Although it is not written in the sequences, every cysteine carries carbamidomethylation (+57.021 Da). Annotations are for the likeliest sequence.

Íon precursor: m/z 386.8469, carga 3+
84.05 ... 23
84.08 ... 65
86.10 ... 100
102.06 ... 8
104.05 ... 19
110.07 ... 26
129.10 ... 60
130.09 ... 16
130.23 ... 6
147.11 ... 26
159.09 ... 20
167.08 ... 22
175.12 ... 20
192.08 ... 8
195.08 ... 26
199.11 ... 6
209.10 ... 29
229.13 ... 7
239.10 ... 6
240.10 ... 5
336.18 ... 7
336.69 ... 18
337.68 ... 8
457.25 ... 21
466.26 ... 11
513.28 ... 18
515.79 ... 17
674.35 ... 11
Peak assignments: 84.05 -> immonium E-H2O, 84.08 -> immonium K-NH3, 86.10 -> immonium L/I, 102.06 -> a1+, 104.05 -> immonium M, 110.07 -> immonium H, 129.10 -> y1-H2O+, 130.09 -> y1-NH3+, 147.11 -> y1+, 337.68 -> y6++, 674.35 -> y6+
Putative peptide: EM[+15.9949]AHPELGMK 60%
Observed mass: 1157.519 Da

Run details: Species: Caulobacter vibrioides. Sample conditions: strain: NA1000 derivative; material: cells; extract: anti-FLAG co-immunoprecipitation after formaldehyde crosslinking. Proteins were cut into peptides with trypsin. Data were collected with HCD fragmentation on Q Exactive Plus.